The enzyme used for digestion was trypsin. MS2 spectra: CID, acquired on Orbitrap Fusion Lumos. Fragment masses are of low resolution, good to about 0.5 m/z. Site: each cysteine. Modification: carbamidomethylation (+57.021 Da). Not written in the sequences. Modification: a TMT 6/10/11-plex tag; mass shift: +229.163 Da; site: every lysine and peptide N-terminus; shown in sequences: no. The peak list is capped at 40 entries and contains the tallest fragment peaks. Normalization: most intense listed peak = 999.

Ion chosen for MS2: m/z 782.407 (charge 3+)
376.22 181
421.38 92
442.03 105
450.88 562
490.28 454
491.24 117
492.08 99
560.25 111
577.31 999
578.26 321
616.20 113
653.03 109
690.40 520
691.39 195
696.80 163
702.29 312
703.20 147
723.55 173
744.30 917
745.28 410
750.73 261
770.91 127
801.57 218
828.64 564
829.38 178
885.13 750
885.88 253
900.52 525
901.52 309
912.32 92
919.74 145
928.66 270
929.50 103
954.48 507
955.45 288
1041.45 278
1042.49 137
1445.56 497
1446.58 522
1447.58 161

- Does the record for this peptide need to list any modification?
  None.

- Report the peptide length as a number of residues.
  A total of 16 residues.

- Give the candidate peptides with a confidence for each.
  EQEQPLSCDEPILSNK
Reliability: 0.99

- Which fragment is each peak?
  376.22 (y1), 421.38 (b5++), 450.88 (y6++), 490.28 (y2), 491.24 (y2 M+1), 560.25 (y3-NH3), 577.31 (y3), 578.26 (y3 M+1), 616.20 (b3), 653.03 (y9++), 690.40 (y4), 691.39 (y4 M+1), 696.80 (y10++), 723.55 (b10++), 744.30 (b4), 745.28 (b4 M+1), 801.57 (y12++), 828.64 (b12++), 885.13 (b13++), 900.52 (y6), 901.52 (y6 M+1), 928.66 (b14++), 954.48 (b6), 955.45 (b6 M+1), 1041.45 (b7), 1042.49 (b7 M+1), 1445.56 (b10), 1446.58 (b10 M+1)

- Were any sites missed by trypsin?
  No missed sites.